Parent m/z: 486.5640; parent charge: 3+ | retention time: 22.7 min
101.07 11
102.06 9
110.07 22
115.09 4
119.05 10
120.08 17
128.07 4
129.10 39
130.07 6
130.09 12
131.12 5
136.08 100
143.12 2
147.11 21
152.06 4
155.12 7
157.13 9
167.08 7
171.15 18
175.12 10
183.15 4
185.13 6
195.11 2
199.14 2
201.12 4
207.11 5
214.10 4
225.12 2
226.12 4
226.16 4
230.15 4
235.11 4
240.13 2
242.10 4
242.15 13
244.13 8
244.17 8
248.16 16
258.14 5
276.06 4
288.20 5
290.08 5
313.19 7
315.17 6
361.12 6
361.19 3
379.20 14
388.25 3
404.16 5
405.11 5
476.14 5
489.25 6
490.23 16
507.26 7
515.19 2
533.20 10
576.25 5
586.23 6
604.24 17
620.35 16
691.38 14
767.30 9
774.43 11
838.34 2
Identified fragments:
  147.11 y1
  248.16 y2
  379.20 y3
  507.26 y4
  620.35 y5
  691.38 y6
  244.13 b2
  404.16 b3
  533.20 b4
  604.24 b5
  767.30 b6
  838.34 b7
  129.10 y1-H2O
  130.09 y1-NH3
  230.15 y2-H2O
  361.19 y3-H2O
  489.25 y4-H2O
  490.23 y4-NH3
  226.12 b2-H2O
  515.19 b4-H2O
  586.23 b5-H2O
  576.25 a5
  157.13 internal-AL-CO
  185.13 internal-AL
  207.11 internal-AY-CO
  235.11 internal-AY
  242.15 internal-LQ
  276.06 internal-DC[+57.0215]
  290.08 internal-C[+57.0215]E
  313.19 internal-ALQ
  361.12 internal-C[+57.0215]EA
  405.11 internal-DC[+57.0215]E
  476.14 internal-DC[+57.0215]EA
  101.07 imm. Q
  102.06 imm. E
  136.08 imm. Y
Best match: KDC[+57.0215]EAYALQMTK - 0.99
Modifications: carbamidomethylation on C3 | Molecular formula: C61H100N16O21S2 | Error: +0.8 ppm | Protein: Exosome RNA helicase MTR4 (MTREX, P42285) | Protein's organism: Homo sapiens

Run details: The sample was prepared from Homo sapiens. Sample conditions: strain: HUVEC (primary human umbilical vein endothelial cells); material: endothelial cells; treatment: interleukin 1-beta; extract: nuclear protein fraction; method: label-free DDA, Q Exactive. The proteins were cleaved with trypsin. How were the ions fragmented? By HCD.